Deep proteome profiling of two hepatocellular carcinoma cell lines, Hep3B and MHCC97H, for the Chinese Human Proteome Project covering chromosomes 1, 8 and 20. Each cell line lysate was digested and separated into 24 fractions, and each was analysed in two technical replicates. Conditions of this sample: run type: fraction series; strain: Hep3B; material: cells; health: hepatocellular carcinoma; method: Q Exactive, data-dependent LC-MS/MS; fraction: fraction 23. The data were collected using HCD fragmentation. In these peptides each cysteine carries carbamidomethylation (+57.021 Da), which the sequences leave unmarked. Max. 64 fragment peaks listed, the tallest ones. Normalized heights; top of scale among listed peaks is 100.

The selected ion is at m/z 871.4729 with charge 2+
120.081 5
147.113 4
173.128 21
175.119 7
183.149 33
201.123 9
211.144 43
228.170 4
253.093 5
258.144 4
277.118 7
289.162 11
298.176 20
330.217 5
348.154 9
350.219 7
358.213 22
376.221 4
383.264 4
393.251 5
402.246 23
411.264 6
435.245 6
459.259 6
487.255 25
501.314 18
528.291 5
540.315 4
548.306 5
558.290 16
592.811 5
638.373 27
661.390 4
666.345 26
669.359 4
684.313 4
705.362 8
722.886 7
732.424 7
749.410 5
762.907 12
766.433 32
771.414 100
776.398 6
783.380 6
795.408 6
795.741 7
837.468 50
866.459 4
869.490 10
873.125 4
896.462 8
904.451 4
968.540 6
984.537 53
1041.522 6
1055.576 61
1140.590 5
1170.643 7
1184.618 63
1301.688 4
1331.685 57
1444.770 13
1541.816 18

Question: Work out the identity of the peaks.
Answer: y1 (175.119) | y2 (289.162) | y3 (402.246) | y4 (501.314) | y5 (638.373) | y6 (766.433) | y7 (837.468) | y8 (984.537) | y9 (1055.576) | y9²⁺ (528.291) | y10 (1184.618) | y10²⁺ (592.811) | y11 (1331.685) | y11²⁺ (666.345) | y12 (1444.770) | y12²⁺ (722.886) | y13 (1541.816) | y13²⁺ (771.414) | b2 (201.123) | b3 (298.176) | b4 (411.264) | y6-NH3 (749.410) | y13-NH3²⁺ (762.907) | b4-H2O (393.251) | b5-H2O (540.315) | b6-H2O (669.359) | a2 (173.128) | a4 (383.264) | int(LP-CO) (183.149) | int(LP) (211.144) | int(FE) (277.118) | int(FEA) (348.154) | int(HVL) (350.219) | int(PLF) (358.213) | int(PLFE) (487.255) | int(PLFEA) (558.290) | int(PLFEAF) (705.362) | immonium F (120.081)

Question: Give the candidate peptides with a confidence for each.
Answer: {"SLPLFEAFAQHVLNR": "99%"}

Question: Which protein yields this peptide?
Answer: FAST kinase domain-containing protein 4 (TBRG4, Q969Z0), residues 346 to 360.

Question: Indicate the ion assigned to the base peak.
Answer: Ion: y13²⁺. m/z: 771.414. Corresponds to the last 13 residues (PLFEAFAQHVLNR), charge 2+.

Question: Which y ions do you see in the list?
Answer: y1, y2, y3, y4, y5, y6, y7, y8, y9, y10, y11, y12 and y13.

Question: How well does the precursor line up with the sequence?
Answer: The mass error is +0.1 ppm, as the calculated m/z is 871.4728.